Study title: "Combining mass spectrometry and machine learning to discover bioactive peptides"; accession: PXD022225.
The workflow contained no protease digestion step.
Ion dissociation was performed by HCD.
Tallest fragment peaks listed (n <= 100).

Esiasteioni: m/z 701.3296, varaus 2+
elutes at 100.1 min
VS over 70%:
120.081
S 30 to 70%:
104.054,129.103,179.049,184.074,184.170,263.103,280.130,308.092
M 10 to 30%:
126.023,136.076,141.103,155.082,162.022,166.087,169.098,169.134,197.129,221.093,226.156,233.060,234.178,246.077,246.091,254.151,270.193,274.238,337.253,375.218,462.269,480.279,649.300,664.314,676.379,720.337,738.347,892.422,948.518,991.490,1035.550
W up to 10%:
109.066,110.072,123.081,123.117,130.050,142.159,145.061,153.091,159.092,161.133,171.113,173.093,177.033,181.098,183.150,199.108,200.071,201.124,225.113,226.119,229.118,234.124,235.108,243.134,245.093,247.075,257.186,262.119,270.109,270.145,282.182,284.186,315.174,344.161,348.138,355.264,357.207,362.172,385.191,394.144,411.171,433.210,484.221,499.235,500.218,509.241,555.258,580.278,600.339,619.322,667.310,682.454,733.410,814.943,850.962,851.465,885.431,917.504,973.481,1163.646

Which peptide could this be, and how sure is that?
APTYFSAPGVMNF (0.99)

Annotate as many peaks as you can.
104.054: Imm-M
120.081: Imm-F
136.076: Imm-Y
141.103: a2
166.087: y1
169.098: b2
226.119: int APG
254.151: int PGV
262.119: y2-H2O
263.103: y2-NH3
270.145: b3
280.130: y2
344.161: int PTY-H2O
362.172: int PTY
385.191: int PGVM
394.144: y3-NH3
411.171: y3
433.210: b4
499.235: int PGVMN
509.241: int PTYF
580.278: b5
649.300: b6-H2O
664.314: y6
667.310: b6
720.337: b7-H2O
738.347: b7
892.422: b9
973.481: b10-H2O
991.490: b10

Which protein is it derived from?
Protein CASC3 (Casc3, Q8K3W3), residues 613 to 625.

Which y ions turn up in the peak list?
y1, y2, y3 and y6.